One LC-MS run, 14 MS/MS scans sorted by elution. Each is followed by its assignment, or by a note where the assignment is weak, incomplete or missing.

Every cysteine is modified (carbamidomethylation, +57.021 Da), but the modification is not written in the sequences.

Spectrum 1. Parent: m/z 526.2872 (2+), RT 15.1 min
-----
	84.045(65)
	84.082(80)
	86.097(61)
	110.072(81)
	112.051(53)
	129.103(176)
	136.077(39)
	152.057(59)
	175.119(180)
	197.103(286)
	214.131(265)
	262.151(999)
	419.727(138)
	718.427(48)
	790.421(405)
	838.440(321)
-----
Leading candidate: GRPPLGPDSR, 90%
Modifications: none; Elemental formula: C44H74N16O14; Taxon: Paracoccus denitrificans
Ions assigned: 262.151 y2 | 790.421 b8 | 838.440 y8 | 197.103 b2-NH3 | 214.131 b2 | 175.119 y1 | 419.727 y8^2+ | 86.097 immonium L/I

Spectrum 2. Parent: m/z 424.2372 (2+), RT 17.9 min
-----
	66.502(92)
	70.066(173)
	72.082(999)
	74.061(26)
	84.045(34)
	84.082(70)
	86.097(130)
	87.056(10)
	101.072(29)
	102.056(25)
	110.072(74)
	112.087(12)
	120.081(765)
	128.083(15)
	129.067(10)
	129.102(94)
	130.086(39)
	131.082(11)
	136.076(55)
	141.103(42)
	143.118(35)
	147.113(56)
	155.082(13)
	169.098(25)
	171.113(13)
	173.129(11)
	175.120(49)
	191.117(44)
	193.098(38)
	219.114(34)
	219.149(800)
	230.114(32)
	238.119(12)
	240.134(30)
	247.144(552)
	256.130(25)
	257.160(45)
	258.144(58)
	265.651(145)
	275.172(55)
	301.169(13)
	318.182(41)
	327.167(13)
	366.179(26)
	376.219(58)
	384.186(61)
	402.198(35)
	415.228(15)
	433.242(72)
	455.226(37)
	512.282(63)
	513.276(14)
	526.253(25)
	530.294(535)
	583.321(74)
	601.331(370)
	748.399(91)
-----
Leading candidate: VFAPGTQK, 99%
Modifications: none; Elemental formula: C39H62N10O11; Taxon: Paracoccus denitrificans
Ions assigned: 72.082 immonium V | 219.149 a2 | 120.081 immonium F | 247.144 b2 | 530.294 y5 | 601.331 y6 | 70.066 immonium P | 265.651 y5^2+ | 129.102 y1-H2O | 748.399 y7 | 583.321 y6-H2O | 433.242 y4 | 84.082 immonium K-NH3 | 512.282 y5-H2O | 384.186 internal-PGTQ | 258.144 y2-NH3 | 376.219 y3 | 147.113 y1 | 275.172 y2 | 257.160 y2-H2O | 191.117 internal-FA-CO | 141.103 internal-AP-CO | 318.182 b3 | 130.086 y1-NH3 | 219.114 internal-FA | 84.045 immonium Q-NH3 | 230.114 internal-TQ | 101.072 immonium Q | 74.061 immonium T | 256.130 internal-PGT | 169.098 internal-AP | 415.228 y4-H2O | 301.169 y6^2+ | 155.082 internal-PG | 327.167 internal-APGT | 238.119 internal-PGT-H2O

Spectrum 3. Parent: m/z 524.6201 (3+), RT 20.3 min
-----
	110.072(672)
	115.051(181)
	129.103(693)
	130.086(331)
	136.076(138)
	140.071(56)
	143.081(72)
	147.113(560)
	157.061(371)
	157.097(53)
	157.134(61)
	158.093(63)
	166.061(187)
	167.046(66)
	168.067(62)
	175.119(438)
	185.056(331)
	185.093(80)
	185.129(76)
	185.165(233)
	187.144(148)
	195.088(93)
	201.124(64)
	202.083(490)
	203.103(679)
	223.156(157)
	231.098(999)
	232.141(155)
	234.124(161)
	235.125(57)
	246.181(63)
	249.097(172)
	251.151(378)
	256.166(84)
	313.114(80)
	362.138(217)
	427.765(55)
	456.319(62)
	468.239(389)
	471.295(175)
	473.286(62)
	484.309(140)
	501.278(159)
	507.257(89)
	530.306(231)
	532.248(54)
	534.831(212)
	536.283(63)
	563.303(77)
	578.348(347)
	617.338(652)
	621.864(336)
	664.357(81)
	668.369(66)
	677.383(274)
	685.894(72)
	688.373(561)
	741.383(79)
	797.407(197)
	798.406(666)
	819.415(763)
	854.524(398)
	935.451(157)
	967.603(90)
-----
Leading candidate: SNQSSTINQRPLVK, 99%
Modifications: none; Elemental formula: C65H114N22O23; Taxon: Paracoccus denitrificans
Ions assigned: 129.103 y1-H2O | 147.113 y1 | 202.083 b2 | 854.524 y7 | 578.348 y10^2+ | 621.864 y11^2+ | 130.086 y1-NH3 | 185.056 b2-NH3 | 677.383 y12-NH3^2+ | 534.831 y9^2+ | 484.309 y8^2+ | 967.603 y8 | 313.114 b3-NH3 | 685.894 y12^2+ | 246.181 y2 | 456.319 y4 | 427.765 y7^2+

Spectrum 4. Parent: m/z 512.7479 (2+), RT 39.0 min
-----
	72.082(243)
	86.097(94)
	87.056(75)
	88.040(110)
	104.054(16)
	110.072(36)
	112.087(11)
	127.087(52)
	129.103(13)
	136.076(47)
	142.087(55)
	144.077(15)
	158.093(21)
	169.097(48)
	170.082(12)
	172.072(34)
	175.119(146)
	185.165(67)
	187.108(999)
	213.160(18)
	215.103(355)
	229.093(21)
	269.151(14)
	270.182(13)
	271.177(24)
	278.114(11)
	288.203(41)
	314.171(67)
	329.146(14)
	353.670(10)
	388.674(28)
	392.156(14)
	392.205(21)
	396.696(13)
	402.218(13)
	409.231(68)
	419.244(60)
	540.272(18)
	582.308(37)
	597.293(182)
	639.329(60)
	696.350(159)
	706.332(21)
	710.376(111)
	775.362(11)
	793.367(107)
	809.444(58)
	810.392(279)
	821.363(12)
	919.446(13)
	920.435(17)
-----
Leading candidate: DVNGGYMLR, 99%
Modifications: none; Elemental formula: C43H69N13O14S
Ions assigned: 187.108 a2 | 215.103 b2 | 810.392 y7 | 72.082 immonium V | 696.350 y6 | 175.119 y1 | 88.040 a1 | 793.367 y7-NH3 | 86.097 immonium L/I | 87.056 immonium N | 419.244 y3 | 639.329 y5 | 136.076 immonium Y | 288.203 y2 | 582.308 y4 | 172.072 internal-NG | 271.177 y2-NH3 | 229.093 internal-NGG | 158.093 y1-NH3 | 104.054 immonium M | 144.077 internal-NG-CO | 392.156 internal-NGGY | 329.146 b3 | 402.218 y3-NH3 | 278.114 internal-GGY | 112.087 immonium R-NH3
Probable second peptide in the scan: DVVIGMPHR (2+), giving 314.171 b3 | 409.231 y3 | 540.272 y4 | 597.293 y5 | 710.376 y6 | 809.444 y7

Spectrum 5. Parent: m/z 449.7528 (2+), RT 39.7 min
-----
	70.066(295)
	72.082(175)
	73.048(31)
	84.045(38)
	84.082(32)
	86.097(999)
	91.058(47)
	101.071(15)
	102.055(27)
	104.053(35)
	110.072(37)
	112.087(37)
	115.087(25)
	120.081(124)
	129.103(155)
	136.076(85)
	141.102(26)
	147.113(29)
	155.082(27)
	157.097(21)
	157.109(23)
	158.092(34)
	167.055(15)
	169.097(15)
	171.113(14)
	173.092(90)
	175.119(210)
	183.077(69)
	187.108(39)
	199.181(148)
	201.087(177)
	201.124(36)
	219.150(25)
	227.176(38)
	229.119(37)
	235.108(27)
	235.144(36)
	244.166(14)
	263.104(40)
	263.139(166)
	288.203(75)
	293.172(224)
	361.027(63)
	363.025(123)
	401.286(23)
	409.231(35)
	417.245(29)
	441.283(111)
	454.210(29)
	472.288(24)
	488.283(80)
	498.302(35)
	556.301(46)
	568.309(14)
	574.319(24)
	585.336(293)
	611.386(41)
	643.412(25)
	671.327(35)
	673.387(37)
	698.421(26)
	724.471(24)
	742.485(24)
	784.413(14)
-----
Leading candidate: EALPAELR, 99%
Modifications: none; Elemental formula: C39H67N11O13; Taxon: Paracoccus denitrificans
Ions assigned: 86.097 immonium L/I | 70.066 immonium P | 585.336 y5 | 293.172 y5^2+ | 175.119 y1 | 201.087 b2 | 173.092 a2 | 488.283 y4 | 288.203 y2 | 183.077 b2-H2O | 84.045 immonium E-H2O | 112.087 immonium R-NH3 | 158.092 y1-NH3 | 417.245 y3 | 102.055 a1 | 698.421 y6 | 141.102 internal-PA-CO | 157.109 y1-H2O | 169.097 internal-PA | 568.309 y5-NH3

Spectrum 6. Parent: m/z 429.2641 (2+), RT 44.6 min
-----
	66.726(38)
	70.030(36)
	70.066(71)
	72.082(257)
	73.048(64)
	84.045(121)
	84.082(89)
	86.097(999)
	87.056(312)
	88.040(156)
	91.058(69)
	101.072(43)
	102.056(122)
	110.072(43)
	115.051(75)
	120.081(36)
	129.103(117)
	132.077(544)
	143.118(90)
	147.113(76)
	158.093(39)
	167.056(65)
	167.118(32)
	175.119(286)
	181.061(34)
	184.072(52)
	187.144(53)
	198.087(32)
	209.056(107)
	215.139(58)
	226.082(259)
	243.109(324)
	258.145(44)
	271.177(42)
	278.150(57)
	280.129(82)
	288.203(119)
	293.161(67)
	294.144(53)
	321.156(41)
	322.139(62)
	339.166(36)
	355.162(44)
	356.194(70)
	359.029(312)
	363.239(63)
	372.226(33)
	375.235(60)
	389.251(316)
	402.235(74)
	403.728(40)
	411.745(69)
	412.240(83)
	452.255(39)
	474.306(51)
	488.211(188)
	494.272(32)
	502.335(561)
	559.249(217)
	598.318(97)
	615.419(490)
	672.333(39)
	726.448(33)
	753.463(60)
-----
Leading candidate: NQLLTIR, 99%
Modifications: none; Elemental formula: C37H68N12O11; Taxon: Paracoccus denitrificans
Ions assigned: 86.097 immonium L/I | 502.335 y4 | 615.419 y5 | 243.109 b2 | 389.251 y3 | 87.056 a1 | 175.119 y1 | 226.082 b2-NH3 | 84.045 immonium Q-NH3 | 288.203 y2 | 356.194 b3 | 363.239 y6-H2O^2+ | 215.139 internal-LT | 187.144 internal-LT-CO | 101.072 immonium Q | 271.177 y2-NH3 | 452.255 b4-NH3 | 158.093 y1-NH3 | 339.166 b3-NH3 | 726.448 y6-NH3 | 372.226 y3-NH3

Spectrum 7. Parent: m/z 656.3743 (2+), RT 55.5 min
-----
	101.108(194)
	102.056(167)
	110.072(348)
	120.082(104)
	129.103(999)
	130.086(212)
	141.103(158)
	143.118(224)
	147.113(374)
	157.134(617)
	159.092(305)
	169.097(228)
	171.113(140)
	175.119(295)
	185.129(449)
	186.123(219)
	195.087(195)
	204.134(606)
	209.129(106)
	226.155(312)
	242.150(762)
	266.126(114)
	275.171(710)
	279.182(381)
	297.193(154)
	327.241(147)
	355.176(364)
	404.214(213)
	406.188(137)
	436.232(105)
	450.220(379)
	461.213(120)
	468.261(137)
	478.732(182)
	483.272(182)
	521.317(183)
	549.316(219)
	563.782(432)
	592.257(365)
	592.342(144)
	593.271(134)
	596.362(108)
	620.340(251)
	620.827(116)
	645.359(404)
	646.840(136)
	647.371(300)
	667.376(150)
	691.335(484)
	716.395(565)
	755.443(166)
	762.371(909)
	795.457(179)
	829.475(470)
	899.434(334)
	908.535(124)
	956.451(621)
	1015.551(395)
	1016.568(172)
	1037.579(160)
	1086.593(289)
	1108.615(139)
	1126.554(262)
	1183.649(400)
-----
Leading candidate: KPAWIAGALEAGK, 99%
Modifications: none; Elemental formula: C61H98N16O16; Taxon: Paracoccus denitrificans
Ions assigned: 129.103 y1-H2O | 275.171 y3 | 204.134 y2 | 716.395 y8 | 829.475 y9 | 645.359 y7 | 1183.649 y12 | 1015.551 y10 | 279.182 b3-H2O | 147.113 y1 | 355.176 internal-PAW | 226.155 b2 | 159.092 immonium W | 647.371 precursor-H2O^2+ | 1086.593 y11 | 186.123 y2-H2O | 404.214 y4 | 130.086 y1-NH3 | 101.108 a1 | 483.272 b4 | 795.457 b8 | 102.056 immonium E | 1037.579 b10 | 297.193 b3 | 1108.615 b11 | 468.261 internal-PAWI | 908.535 b9 | 596.362 b5 | 209.129 b2-NH3
Probable second peptide in the scan: ALGLGHAVWCAR (2+), giving 175.119 y1 | 185.129 b2 | 242.150 b3 | 406.188 y3 | 549.316 b6 | 691.335 y5 | 762.371 y6 | 899.434 y7 | 956.451 y8 | 1126.554 y10

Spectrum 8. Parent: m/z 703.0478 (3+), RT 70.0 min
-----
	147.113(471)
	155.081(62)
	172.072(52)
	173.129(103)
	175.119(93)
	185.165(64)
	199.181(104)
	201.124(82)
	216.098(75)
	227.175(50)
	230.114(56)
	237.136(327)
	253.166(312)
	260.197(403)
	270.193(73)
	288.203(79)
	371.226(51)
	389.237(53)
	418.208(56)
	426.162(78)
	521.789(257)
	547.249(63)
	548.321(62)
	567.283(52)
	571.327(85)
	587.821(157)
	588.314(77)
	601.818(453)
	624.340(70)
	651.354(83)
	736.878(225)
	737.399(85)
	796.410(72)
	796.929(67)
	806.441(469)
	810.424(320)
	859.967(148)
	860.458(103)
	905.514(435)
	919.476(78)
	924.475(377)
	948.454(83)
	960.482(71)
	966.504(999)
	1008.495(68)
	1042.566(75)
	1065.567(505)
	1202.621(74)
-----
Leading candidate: LRPGAELGGDVHVGNFVEIK, 99%
Modifications: none; Elemental formula: C94H151N27O28; Taxon: Paracoccus denitrificans
Ions assigned: 966.504 b10 | 1065.567 b11 | 147.113 y1 | 806.441 y7 | 601.818 b12^2+ | 905.514 y8 | 260.197 y2 | 924.475 b18^2+ | 237.136 internal-VH | 810.424 b16^2+ | 253.166 b2-NH3 | 521.789 y9^2+ | 736.878 b15^2+ | 859.967 b17^2+ | 175.119 b3-H2O^2+ | 571.327 y10^2+ | 651.354 b13^2+ | 919.476 y18^2+ | 1042.566 y9 | 1202.621 b12 | 270.193 b2 | 624.340 b6 | 155.081 internal-PG | 418.208 internal-VGNF | 389.237 y3 | 172.072 internal-GN | 371.226 y3-H2O

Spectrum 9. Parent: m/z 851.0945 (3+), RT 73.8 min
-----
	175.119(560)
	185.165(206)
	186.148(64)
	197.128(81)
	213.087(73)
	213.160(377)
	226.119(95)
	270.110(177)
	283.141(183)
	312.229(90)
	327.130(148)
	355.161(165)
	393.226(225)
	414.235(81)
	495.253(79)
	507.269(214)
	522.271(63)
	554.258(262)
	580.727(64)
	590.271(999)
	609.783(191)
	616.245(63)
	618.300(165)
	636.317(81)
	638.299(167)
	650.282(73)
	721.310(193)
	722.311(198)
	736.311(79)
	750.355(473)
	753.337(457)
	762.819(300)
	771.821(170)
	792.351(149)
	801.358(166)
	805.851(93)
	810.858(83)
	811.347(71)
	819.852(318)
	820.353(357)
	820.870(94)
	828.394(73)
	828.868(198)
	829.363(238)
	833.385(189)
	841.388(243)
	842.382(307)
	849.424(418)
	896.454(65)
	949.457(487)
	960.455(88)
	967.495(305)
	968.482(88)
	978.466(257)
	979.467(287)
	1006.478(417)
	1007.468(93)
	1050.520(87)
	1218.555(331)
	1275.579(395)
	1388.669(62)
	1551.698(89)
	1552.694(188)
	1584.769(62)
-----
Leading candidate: AALSAPQEGAAPVIGPDGPVYPGTCR, 90%
Modifications: only the fixed ones; Elemental formula: C111H175N31O36S; Taxon: Paracoccus denitrificans
Ions assigned: 590.271 y5 | 175.119 y1 | 949.457 y8 | 753.337 y6 | 1006.478 y9 | 1275.579 y12 | 1218.555 y11 | 967.495 b11 | 554.258 internal-PQEGAA | 609.783 y11^2+ | 270.110 internal-GPD | 638.299 y12^2+ | 355.161 internal-PQE | 327.130 internal-GPDG | 414.235 b5 | 736.311 y6-NH3 | 896.454 b10 | 1388.669 y13 | 1584.769 y15

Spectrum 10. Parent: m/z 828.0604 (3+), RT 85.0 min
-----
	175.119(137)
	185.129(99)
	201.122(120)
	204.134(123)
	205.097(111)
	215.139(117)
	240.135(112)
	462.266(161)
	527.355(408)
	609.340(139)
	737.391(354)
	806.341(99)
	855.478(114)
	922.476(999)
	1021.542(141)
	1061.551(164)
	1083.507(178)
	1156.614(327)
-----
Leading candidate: FGIGM[Oxidation]NTDHTLEEVGQQFSVTR, 90%
Modifications: oxidation on M5; Elemental formula: C106H164N30O37S; Taxon: Paracoccus denitrificans
Ions assigned: 922.476 y8 | 737.391 y6 | 462.266 y4 | 1021.542 y9 | 609.340 y5 | 175.119 y1 | 201.122 internal-VT | 215.139 internal-TL | 205.097 b2

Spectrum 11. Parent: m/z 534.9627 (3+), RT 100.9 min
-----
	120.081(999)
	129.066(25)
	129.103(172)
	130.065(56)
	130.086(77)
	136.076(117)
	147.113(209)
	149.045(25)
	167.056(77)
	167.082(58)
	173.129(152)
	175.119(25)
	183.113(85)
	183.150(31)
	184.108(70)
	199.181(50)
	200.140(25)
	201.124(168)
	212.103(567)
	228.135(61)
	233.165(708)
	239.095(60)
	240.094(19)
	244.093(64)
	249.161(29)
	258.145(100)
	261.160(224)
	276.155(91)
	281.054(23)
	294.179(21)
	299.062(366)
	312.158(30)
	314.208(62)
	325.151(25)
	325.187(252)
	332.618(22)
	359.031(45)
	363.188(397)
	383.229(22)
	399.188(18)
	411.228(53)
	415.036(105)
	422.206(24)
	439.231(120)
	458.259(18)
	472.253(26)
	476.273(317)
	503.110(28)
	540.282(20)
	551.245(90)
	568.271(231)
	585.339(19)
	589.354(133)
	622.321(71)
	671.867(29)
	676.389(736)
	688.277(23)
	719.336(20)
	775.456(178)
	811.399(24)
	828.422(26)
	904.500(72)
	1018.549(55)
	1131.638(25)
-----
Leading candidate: FLPNLNEVSLLSEK, 99%
Modifications: none; Elemental formula: C73H119N17O23; Taxon: Paracoccus denitrificans
Ions assigned: 120.081 immonium F | 676.389 y6 | 233.165 a2 | 212.103 internal-PN | 363.188 y3 | 476.273 y4 | 325.187 internal-LPN | 568.271 internal-PNLNE | 261.160 b2 | 147.113 y1 | 775.456 y7 | 129.103 y1-H2O | 201.124 internal-SL | 173.129 internal-SL-CO | 589.354 y5 | 439.231 internal-PNLN | 258.145 y2-H2O | 276.155 y2 | 183.113 internal-SL-H2O | 130.086 y1-NH3 | 904.500 y8 | 184.108 internal-PN-CO | 244.093 internal-NE | 314.208 internal-SLL | 228.135 internal-NL | 1018.549 y9 | 671.867 y12^2+ | 472.253 b4 | 828.422 b7 | 1131.638 y10 | 200.140 internal-NL-CO | 811.399 b7-NH3 | 585.339 b5 | 458.259 y4-H2O

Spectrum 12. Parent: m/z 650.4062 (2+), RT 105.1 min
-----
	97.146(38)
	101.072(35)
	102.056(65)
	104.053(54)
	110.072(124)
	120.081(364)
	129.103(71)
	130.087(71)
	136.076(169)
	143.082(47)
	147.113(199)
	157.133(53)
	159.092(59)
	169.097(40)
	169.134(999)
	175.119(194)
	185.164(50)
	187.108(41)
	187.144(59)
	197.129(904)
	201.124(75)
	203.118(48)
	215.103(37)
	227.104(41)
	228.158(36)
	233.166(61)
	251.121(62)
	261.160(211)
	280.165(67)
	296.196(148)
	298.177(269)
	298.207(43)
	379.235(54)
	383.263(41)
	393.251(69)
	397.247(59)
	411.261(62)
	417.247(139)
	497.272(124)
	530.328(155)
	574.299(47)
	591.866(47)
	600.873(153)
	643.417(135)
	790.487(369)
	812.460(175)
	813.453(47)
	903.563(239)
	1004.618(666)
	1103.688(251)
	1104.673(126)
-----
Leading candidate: VPVTIFLINGVK, 99%
Modifications: none; Elemental formula: C63H106N14O15; Taxon: Paracoccus denitrificans
Ions assigned: 169.134 a2 | 197.129 b2 | 1004.618 y9 | 790.487 y7 | 120.081 immonium F | 298.177 internal-PVT | 1103.688 y10 | 903.563 y8 | 261.160 internal-IF | 147.113 y1 | 530.328 y5 | 600.873 y11^2+ | 296.196 b3 | 417.247 y4 | 643.417 y6 | 201.124 internal-VT | 130.087 y1-NH3 | 129.103 y1-H2O | 280.165 internal-PVT-H2O | 411.261 internal-PVTI | 233.166 internal-IF-CO | 397.247 b4 | 379.235 b4-H2O | 591.866 y11-H2O^2+

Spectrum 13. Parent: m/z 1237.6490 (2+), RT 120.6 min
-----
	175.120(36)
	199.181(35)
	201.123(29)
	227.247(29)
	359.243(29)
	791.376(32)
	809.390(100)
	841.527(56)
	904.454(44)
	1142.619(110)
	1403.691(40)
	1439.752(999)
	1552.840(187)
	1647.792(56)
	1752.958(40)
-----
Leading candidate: LIYATCSLLPAEGEDQLAAVLAR, 90%
Modifications: only the fixed ones; Elemental formula: C109H180N28O35S; Taxon: Paracoccus denitrificans
Ions assigned: 1439.752 y14 | 1552.840 y15 | 1142.619 y11 | 809.390 b7 | 841.527 y8 | 1752.958 y17 | 175.120 y1 | 199.181 a2 | 791.376 b7-H2O | 201.123 internal-SL | 359.243 y3

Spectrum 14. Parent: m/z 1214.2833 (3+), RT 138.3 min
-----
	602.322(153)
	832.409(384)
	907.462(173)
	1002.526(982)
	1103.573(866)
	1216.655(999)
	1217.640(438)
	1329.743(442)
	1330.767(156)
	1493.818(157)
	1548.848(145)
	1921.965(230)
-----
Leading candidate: GAEANHTLILIDGIEATGGADEYILTGLETANIER, 60%; else another sequence or form, 40%
Ions assigned: 1216.655 y11 | 1002.526 y9 | 1103.573 y10 | 1329.743 y12 | 832.409 y7 | 1921.965 y18 | 907.462 b9 | 602.322 y5

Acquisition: Derived from Paracoccus denitrificans PD1222. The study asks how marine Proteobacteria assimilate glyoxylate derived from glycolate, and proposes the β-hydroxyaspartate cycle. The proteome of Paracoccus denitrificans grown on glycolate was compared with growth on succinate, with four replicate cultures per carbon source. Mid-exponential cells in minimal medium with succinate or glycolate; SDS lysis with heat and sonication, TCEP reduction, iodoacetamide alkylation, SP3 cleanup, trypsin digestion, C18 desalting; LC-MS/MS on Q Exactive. Conditions of this sample: strain: PD1222; material: cells; time: mid-exponential phase; extract: SDS lysate, tryptic peptides (SP3). Digestion of the proteins employed trypsin. The instrument was Q Exactive.